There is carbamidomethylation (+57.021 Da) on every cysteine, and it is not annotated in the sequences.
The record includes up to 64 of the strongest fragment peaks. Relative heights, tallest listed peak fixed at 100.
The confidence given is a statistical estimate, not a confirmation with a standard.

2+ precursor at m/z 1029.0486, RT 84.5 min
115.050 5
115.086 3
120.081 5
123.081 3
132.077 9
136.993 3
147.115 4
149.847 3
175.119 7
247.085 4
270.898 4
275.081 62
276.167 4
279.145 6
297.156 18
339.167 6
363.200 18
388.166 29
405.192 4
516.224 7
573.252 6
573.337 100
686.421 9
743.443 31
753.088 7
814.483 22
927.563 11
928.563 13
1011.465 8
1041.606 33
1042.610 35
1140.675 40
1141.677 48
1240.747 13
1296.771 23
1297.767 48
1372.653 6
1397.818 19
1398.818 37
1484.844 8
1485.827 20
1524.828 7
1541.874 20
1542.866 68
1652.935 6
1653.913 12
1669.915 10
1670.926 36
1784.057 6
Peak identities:
ion	m/z
y_1 +R	175.12
y_2 +T	276.17
y_3 +S	363.20
y_5 +PI	573.34
y_6 +L	686.42
y_7 +G	743.44
y_8 +A	814.48
y_9 +L	927.56
y_10 +N	1041.61
y_11 +V	1140.68
y_13 +GV	1296.77
y_14 +T	1397.82
y_15 +S	1484.84
y_16 +G	1541.87
y_17 +Q	1669.92
b_2 +NC	275.08
b_3 +I	388.17
b_4 +Q	516.22
b_5 +G	573.25
y_16-NH3	1524.83
a_2	247.09
y_9 isotope	928.56
y_10 isotope	1042.61
y_11 isotope	1141.68
Matches:
1. NCIQGSTGVVNLAGLPISTR [0.99]
Modifications: only the fixed ones
Chemical formula: C86H149N27O29S
Error: +4.4 ppm
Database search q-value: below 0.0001
Protein: Epimerase protein SDR39U1 chloroplastic (KIW84_074170, A0A9D4ZWI0)
Position in protein: 106-125
Organism: Pisum sativum
Measured neutral mass: 2056.083 Da

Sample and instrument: The material is from Lathyrus oleraceus. The sample: material: chloroplast membrane fraction; extract: sucrose gradient membrane fraction, in-gel tryptic digest. Protease used: trypsin. Spectra were acquired on Orbitrap Eclipse.